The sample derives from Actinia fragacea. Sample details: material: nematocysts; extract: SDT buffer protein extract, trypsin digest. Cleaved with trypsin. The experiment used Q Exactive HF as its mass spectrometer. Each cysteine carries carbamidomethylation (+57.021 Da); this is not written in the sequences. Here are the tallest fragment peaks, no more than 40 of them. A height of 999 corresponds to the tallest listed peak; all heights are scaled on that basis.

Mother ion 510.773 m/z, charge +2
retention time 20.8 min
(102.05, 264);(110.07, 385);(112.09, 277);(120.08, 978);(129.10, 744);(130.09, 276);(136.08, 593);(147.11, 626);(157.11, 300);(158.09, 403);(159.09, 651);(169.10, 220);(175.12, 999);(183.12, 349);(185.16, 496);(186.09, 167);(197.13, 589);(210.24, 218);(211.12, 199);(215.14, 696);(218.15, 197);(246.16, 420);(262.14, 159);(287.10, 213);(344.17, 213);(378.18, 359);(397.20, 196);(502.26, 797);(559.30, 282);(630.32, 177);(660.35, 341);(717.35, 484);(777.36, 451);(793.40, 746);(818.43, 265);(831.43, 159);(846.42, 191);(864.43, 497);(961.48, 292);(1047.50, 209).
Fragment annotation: y1 175.12, y6 793.40, y6^2+ 397.20, y7 864.43, b5 559.30, b6 660.35, b7 846.42, y1-H2O 157.11, y1-NH3 158.09, y2-NH3 344.17, b2-NH3 211.12, a7 818.43, precursor-NH3^2+ 502.26, R-NH3 immonium 112.09, Y immonium 136.08, W immonium 159.09
Proposed sequence: RAPAYTWR - 0.99
Theoretical neutral mass: 1019.5301 Da
Intensity explained: 43%
Bonds covered: 5 of 7
Protein match: procollagen-proline 3-dioxygenase (LOC116308765, A0A6P8J5V7)
Residues the ladder does not order: P3-Y5